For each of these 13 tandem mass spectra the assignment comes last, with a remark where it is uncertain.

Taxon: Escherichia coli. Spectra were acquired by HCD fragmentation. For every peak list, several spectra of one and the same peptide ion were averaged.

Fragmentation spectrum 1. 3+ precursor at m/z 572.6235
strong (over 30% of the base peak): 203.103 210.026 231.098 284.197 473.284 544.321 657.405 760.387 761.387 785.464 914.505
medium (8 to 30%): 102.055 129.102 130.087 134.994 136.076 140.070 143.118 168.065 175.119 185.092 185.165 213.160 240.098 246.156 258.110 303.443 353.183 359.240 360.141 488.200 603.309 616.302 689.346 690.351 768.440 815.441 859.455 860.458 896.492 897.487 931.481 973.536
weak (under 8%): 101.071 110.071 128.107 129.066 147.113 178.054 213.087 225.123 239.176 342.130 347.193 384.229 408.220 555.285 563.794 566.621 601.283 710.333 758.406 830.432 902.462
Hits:
* AGN[Deamidated]KLGGSAENIGDNLGK (85%)
* AGNKLGGSAEN[Deamidated]IGDNLGK (5%)
These differ only in where the modification sits.
Chemical formula: C70H118N22O28
Theoretical neutral mass: 1714.8486 Da
Explained intensity: 8%
Peak identities (first sequence): 147.113 -> y1; 603.309 -> y6; 830.432 -> y8; 616.302 -> y13^2; 129.066 -> b2; 129.102 -> y1-H2O; 130.087 -> y1-NH3; 101.071 -> a2; 566.621 -> p-H2O^3; 102.055 -> imm. E

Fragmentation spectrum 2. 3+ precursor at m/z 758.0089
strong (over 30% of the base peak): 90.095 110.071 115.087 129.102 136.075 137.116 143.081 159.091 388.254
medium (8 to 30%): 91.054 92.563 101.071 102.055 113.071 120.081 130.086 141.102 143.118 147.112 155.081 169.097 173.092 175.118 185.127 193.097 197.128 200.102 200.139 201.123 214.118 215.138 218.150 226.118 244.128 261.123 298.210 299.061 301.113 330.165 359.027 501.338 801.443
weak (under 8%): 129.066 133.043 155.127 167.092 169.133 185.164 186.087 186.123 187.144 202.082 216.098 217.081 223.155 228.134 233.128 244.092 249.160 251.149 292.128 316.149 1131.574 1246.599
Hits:
* AAAGYSNC[Carbamidomethyl]CKDSGWGQDIGLAK (90%)
Chemical formula: C95H146N28O33S2
Theoretical neutral mass: 2271.0049 Da
Explained intensity: 60%
Peak identities: 147.112 -> y1; 218.150 -> y2; 388.254 -> y4; 501.338 -> y5; 801.443 -> y8; 1131.574 -> y11; 1246.599 -> y12; 143.081 -> b2; 214.118 -> b3; 129.102 -> y1-H2O; 130.086 -> y1-NH3; 200.139 -> y2-H2O; 201.123 -> y2-NH3; 115.087 -> a2; 186.123 -> a3; 129.066 -> internal AG; 185.127 -> internal LA; 186.087 -> internal GQ; 200.102 -> internal AAG; 202.082 -> internal SN; 216.098 -> internal QD-CO; 244.092 -> internal QD; 244.128 -> internal KD; 292.128 -> internal AGY; 301.113 -> internal GQD; 101.071 -> imm. Q; 133.043 -> imm. C(cam); 136.075 -> imm. Y; 159.091 -> imm. W

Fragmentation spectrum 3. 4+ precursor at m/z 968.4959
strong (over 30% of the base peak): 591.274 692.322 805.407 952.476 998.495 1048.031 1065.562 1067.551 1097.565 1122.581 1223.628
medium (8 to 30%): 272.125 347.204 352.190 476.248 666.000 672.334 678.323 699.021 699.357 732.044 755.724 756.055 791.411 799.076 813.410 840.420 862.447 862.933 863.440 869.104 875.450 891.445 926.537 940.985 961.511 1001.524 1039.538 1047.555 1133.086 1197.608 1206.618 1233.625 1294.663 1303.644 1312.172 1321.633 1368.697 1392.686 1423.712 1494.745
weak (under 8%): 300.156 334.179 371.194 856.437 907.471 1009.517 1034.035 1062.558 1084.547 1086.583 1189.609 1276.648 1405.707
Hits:
* ALPTYGPLLPAAVTSANPQEATAMLADGSTVALSMEGVR (90%)
Chemical formula: C168H276N44O56S2
Theoretical neutral mass: 3869.9543 Da
Explained intensity: 12%
Peak identities: 678.323 -> y6; 791.411 -> y7; 862.447 -> y8; 961.511 -> y9; 1062.558 -> y10; 1206.618 -> y12; 1321.633 -> y13; 1392.686 -> y14; 926.537 -> b9; 1189.609 -> y12-NH3; 1303.644 -> y13-H2O; 863.440 -> y8 M+1

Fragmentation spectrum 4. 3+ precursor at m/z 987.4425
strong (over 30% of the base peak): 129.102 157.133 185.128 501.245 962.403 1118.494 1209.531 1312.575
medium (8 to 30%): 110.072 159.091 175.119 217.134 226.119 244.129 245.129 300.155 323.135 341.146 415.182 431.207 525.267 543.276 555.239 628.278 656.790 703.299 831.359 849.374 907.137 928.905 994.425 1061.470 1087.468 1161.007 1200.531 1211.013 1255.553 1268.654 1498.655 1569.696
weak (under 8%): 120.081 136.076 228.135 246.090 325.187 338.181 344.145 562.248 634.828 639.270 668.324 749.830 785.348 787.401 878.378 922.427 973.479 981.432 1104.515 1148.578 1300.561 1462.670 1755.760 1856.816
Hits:
* ALDDKPFWMTGEAWGHGVMQSDYYR (99%)
Chemical formula: C134H186N34O39S2
Theoretical neutral mass: 2959.3058 Da
Explained intensity: 73%
Peak identities: 175.119 -> y1; 338.181 -> y2; 501.245 -> y3; 703.299 -> y5; 831.359 -> y6; 962.403 -> y7; 1061.470 -> y8; 1118.494 -> y9; 1255.553 -> y10; 628.278 -> y10^2; 1312.575 -> y11; 656.790 -> y11^2; 1498.655 -> y12; 749.830 -> y12^2; 1569.696 -> y13; 785.348 -> y13^2; 1755.760 -> y15; 878.378 -> y15^2; 1856.816 -> y16; 928.905 -> y16^2; 994.425 -> y17^2; 1087.468 -> y18^2; 1161.007 -> y19^2; 1209.531 -> y20^2; 185.128 -> b2; 300.155 -> b3; 415.182 -> b4; 543.276 -> b5; 787.401 -> b7; 973.479 -> b8; 1104.515 -> b9; 1462.670 -> b13; 1200.531 -> y20-H2O^2; 525.267 -> b5-H2O; 157.133 -> a2; 981.432 -> p-H2O^3; 217.134 -> internal PF-CO; 244.129 -> internal DK; 245.129 -> internal PF; 344.145 -> internal LDD; 431.207 -> internal PFW; 562.248 -> internal PFWM; 110.072 -> imm. H; 120.081 -> imm. F; 136.076 -> imm. Y; 159.091 -> imm. W

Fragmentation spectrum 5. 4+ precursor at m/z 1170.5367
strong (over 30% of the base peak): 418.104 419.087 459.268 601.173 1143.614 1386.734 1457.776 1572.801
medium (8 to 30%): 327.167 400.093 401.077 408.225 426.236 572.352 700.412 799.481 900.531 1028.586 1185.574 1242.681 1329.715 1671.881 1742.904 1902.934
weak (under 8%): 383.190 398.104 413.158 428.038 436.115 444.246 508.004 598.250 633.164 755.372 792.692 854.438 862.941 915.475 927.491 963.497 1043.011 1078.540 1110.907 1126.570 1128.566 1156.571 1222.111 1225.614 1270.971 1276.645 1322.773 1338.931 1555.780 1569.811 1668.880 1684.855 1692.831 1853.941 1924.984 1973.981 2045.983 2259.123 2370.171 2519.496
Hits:
* AALAET[Phospho]T[Phospho]PTTVNGGT[Phospho]VHFKGEVVNAAC[Carbamidomethyl]AVDAGSVDQTVQLGQVR (15%)
* AALAET[Phospho]T[Phospho]PTT[Phospho]VNGGTVHFKGEVVNAAC[Carbamidomethyl]AVDAGSVDQTVQLGQVR (15%)
* AALAET[Phospho]T[Phospho]PT[Phospho]TVNGGTVHFKGEVVNAAC[Carbamidomethyl]AVDAGSVDQTVQLGQVR (10%)
* AALAETT[Phospho]PTT[Phospho]VNGGT[Phospho]VHFKGEVVNAAC[Carbamidomethyl]AVDAGSVDQTVQLGQVR (10%)
These differ only in where the modification sits.
Peak identities (first sequence): 459.268 -> y4; 572.352 -> y5; 700.412 -> y6; 799.481 -> y7; 900.531 -> y8; 1028.586 -> y9; 1143.614 -> y10; 1242.681 -> y11; 1329.715 -> y12; 1386.734 -> y13; 1457.776 -> y14; 1572.801 -> y15; 1671.881 -> y16; 1742.904 -> y17; 1902.934 -> y18; 1973.981 -> y19; 1555.780 -> y15-NH3

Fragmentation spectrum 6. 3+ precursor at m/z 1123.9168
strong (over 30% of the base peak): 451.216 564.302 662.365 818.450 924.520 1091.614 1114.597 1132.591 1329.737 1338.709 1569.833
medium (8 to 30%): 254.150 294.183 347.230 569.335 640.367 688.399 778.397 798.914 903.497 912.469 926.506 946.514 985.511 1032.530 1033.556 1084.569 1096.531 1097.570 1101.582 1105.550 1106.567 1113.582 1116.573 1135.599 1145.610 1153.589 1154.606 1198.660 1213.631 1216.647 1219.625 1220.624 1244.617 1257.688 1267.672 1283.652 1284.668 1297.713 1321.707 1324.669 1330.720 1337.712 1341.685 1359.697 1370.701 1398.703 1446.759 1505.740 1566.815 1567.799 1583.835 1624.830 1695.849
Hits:
* AEIAAIALNPQM[Oxidation]PDFNNTILALEQSGELLTR (90%)
Chemical formula: C147H241N39O49S
Theoretical neutral mass: 3368.7286 Da
Explained intensity: 16%
Peak identities: 688.399 -> y6; 903.497 -> y8; 1032.530 -> y9; 1145.610 -> y10; 1216.647 -> y11; 1329.737 -> y12; 569.335 -> b6; 640.367 -> b7; 564.302 -> y10-H2O^2; 1198.660 -> y11-H2O; 1330.720 -> y12 M+1

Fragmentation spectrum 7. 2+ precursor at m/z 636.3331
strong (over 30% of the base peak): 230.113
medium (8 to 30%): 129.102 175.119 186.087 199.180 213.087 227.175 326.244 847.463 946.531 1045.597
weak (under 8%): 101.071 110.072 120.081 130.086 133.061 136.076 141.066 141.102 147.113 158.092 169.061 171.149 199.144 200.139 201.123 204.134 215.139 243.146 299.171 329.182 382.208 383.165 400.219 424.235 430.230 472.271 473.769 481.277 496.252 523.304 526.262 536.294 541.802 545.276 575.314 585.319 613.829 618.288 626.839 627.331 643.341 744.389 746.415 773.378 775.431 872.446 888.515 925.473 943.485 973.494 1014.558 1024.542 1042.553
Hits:
* ANITVNKN[Deamidated]SVPN (55%)
* ANITVN[Deamidated]KNSVPN (45%)
These differ only in where the modification sits.
Peak identities (first sequence): 133.061 -> y1; 230.113 -> y2; 329.182 -> y3; 773.378 -> y7; 872.446 -> y8; 973.494 -> y9; 186.087 -> b2; 299.171 -> b3; 400.219 -> b4; 943.485 -> b9; 1042.553 -> b10; 213.087 -> y2-NH3; 169.061 -> b2-NH3; 382.208 -> b4-H2O; 481.277 -> b5-H2O; 925.473 -> b9-H2O; 1024.542 -> b10-H2O; 158.092 -> a2; 1014.558 -> a10; 627.331 -> p-H2O^2; 201.123 -> internal TV; 215.139 -> internal IT; 243.146 -> internal NK; 430.230 -> internal KN[Deamidated]SV

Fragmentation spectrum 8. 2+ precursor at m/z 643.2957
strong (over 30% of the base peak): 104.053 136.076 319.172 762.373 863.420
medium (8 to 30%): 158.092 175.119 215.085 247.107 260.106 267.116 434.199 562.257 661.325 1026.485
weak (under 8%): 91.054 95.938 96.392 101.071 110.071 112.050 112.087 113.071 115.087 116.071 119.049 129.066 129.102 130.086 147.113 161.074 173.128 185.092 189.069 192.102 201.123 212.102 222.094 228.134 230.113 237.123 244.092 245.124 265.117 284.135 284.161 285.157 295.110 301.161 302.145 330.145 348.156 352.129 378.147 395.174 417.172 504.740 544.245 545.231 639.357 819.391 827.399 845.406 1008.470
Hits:
* AGMYTTVQDGSR (99%)
Chemical formula: C52H84N16O20S
Theoretical neutral mass: 1284.5769 Da
Explained intensity: 82%
Peak identities: 175.119 -> y1; 319.172 -> y3; 434.199 -> y4; 562.257 -> y5; 661.325 -> y6; 762.373 -> y7; 863.420 -> y8; 1026.485 -> y9; 129.066 -> b2; 260.106 -> b3; 158.092 -> y1-NH3; 245.124 -> y2-NH3; 301.161 -> y3-H2O; 302.145 -> y3-NH3; 417.172 -> y4-NH3; 544.245 -> y5-H2O; 545.231 -> y5-NH3; 845.406 -> y8-H2O; 1008.470 -> y9-H2O; 504.740 -> y9-H2O^2; 101.071 -> a2; 161.074 -> internal GM-CO; 173.128 -> internal TV-CO; 189.069 -> internal GM; 201.123 -> internal TV; 228.134 -> internal VQ; 237.123 -> internal YT-CO; 244.092 -> internal QD; 247.107 -> internal YT-H2O; 265.117 -> internal YT; 267.116 -> internal MY-CO; 295.110 -> internal MY; 352.129 -> internal GMY; 104.053 -> imm. M; 112.087 -> imm. R-NH3; 136.076 -> imm. Y

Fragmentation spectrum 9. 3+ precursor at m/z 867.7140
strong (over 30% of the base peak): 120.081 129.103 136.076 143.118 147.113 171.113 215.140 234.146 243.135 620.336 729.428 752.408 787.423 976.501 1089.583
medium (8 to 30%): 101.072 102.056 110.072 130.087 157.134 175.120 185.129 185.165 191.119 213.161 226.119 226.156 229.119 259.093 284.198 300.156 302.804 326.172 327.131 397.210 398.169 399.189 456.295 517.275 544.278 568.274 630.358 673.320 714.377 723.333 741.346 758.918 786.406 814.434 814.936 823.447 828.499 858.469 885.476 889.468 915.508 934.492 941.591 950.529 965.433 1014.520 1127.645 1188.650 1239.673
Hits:
* AFMGDGC[Carbamidomethyl]MMEGISHEVC[Carbamidomethyl]SLAGTLK (60%)
Peak identities: 147.113 -> y1; 129.103 -> y1-H2O; 130.087 -> y1-NH3; 191.119 -> a2; 102.056 -> imm. E; 110.072 -> imm. H; 120.081 -> imm. F

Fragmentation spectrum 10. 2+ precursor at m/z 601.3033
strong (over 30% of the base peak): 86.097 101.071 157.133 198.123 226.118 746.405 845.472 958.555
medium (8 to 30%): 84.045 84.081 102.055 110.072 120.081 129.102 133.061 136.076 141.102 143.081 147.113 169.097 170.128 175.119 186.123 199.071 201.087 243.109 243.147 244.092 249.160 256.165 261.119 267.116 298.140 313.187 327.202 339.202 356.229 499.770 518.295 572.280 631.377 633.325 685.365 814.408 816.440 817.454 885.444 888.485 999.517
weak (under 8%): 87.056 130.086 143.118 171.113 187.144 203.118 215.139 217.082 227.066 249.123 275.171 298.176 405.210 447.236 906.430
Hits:
* AALANMVQAAQN (99%)
Chemical formula: C49H84N16O17S
Theoretical neutral mass: 1200.5921 Da
Explained intensity: 23%
Peak identities: 133.061 -> y1; 261.119 -> y2; 143.081 -> b2; 256.165 -> b3; 327.202 -> b4; 572.280 -> b6; 243.109 -> y2-H2O; 244.092 -> y2-NH3; 84.045 -> imm. Q-NH3; 86.097 -> imm. L/I; 87.056 -> imm. N; 101.071 -> imm. Q

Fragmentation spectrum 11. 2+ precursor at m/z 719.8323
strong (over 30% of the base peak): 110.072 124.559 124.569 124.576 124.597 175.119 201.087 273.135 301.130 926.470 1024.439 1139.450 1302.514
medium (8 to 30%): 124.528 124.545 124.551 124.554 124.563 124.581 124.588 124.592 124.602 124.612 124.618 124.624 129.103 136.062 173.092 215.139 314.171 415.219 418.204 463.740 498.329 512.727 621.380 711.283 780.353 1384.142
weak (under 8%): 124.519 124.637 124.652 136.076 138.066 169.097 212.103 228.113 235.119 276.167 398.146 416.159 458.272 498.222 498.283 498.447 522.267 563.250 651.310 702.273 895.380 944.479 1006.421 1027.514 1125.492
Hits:
* AEITPANADT[Phospho]VTR (90%)
* AEITPANADTVT[Phospho]R (5%)
These differ only in where the modification sits.
Chemical formula: C56H96N17O25P
Theoretical neutral mass: 1437.6501 Da
Explained intensity: 21%
Peak identities (first sequence): 175.119 -> y1; 276.167 -> y2; 1024.439 -> y9; 512.727 -> y9^2; 1125.492 -> y10; 563.250 -> y10^2; 201.087 -> b2; 314.171 -> b3; 415.219 -> b4; 458.272 -> y4-H3PO4; 926.470 -> y9-H3PO4; 463.740 -> y9-H3PO4^2; 1027.514 -> y10-H3PO4; 173.092 -> a2

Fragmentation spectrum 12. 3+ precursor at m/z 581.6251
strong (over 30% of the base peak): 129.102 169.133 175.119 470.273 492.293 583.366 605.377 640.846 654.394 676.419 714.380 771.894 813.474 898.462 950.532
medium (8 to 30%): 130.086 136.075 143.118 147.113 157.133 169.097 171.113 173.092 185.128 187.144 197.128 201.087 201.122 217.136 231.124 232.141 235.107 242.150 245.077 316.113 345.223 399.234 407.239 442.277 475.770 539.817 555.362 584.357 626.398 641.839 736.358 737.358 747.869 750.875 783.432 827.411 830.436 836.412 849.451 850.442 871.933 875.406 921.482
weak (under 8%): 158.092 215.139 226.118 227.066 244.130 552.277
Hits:
* AEDFSDKHHALFLGR (99%)
Chemical formula: C78H115N23O23
Theoretical neutral mass: 1741.8536 Da
Explained intensity: 36%
Peak identities: 175.119 -> y1; 232.141 -> y2; 345.223 -> y3; 492.293 -> y4; 605.377 -> y5; 676.419 -> y6; 813.474 -> y7; 407.239 -> y7^2; 950.532 -> y8; 475.770 -> y8^2; 539.817 -> y9^2; 640.846 -> y11^2; 714.380 -> y12^2; 771.894 -> y13^2; 836.412 -> y14^2; 201.087 -> b2; 316.113 -> b3; 158.092 -> y1-NH3; 827.411 -> y14-H2O^2; 173.092 -> a2; 871.933 -> p^2

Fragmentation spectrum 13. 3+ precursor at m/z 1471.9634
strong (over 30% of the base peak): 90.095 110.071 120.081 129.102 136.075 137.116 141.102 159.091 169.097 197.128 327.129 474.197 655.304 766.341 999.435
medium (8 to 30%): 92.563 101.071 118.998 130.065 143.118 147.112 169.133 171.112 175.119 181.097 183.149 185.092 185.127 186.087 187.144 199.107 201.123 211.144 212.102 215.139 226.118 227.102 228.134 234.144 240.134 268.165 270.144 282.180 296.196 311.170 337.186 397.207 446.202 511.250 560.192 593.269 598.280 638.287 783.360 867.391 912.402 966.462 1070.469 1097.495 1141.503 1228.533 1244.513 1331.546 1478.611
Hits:
* AKDGEHQTVMMGWTGDNGDPDNFFATLFSCAASEQGSNYSK (99%)
Chemical formula: C188H273N51O67S3
Theoretical neutral mass: 4412.8685 Da
Explained intensity: 61%
Peak identities: 147.112 -> y1; 234.144 -> y2; 397.207 -> y3; 199.107 -> y3^2; 511.250 -> y4; 598.280 -> y5; 655.304 -> y6; 783.360 -> y7; 912.402 -> y8; 999.435 -> y9; 1070.469 -> y10; 1141.503 -> y11; 1244.513 -> y12; 1331.546 -> y13; 1478.611 -> y14; 638.287 -> b6; 766.341 -> b7; 867.391 -> b8; 966.462 -> b9; 1097.495 -> b10; 1228.533 -> b11; 129.102 -> y1-H2O; 186.087 -> internal QG; 187.144 -> internal TL-CO; 197.128 -> internal TL-H2O; 201.123 -> internal TV; 215.139 -> internal TL; 327.129 -> internal PDN; 474.197 -> internal PDNF; 101.071 -> imm. Q; 110.071 -> imm. H; 120.081 -> imm. F; 136.075 -> imm. Y; 159.091 -> imm. W